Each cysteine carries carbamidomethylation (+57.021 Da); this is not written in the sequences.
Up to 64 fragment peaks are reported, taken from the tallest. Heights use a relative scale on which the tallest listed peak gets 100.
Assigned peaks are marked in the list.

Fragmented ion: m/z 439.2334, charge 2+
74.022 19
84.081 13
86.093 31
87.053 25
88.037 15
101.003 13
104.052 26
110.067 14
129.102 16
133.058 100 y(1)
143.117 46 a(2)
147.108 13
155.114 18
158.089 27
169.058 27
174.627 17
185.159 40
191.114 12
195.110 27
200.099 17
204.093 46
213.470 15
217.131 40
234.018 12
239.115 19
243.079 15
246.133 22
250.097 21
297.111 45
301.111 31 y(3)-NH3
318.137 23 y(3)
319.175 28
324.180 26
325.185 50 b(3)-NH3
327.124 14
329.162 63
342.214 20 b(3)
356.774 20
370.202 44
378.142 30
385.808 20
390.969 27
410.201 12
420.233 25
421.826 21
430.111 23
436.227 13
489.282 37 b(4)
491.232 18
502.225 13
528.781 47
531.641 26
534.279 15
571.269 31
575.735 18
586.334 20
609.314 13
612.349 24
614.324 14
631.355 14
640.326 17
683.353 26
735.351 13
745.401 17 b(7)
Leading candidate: GIK[+43.0058]FANAN (0.75); [+43.0058]-GIKFANAN (0.15)
The doubt is over which residue is modified.
From protein: Malate dehydrogenase (L484_018688, W9S9W9)
Location: 342-349
Precursor neutral mass: 876.452 Da

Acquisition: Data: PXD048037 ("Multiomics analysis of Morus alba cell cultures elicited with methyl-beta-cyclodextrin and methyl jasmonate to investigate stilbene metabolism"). The material is from Morus alba. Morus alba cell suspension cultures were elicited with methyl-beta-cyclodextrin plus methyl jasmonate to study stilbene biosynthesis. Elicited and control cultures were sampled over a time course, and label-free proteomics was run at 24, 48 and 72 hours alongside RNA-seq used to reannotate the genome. Recorded for this sample: material: suspension culture cells; extract: total protein, phenol extraction, tryptic digest. Cleavage enzyme: trypsin. Run on 6550 iFunnel Q-TOF LC/MS, fragmented with CID.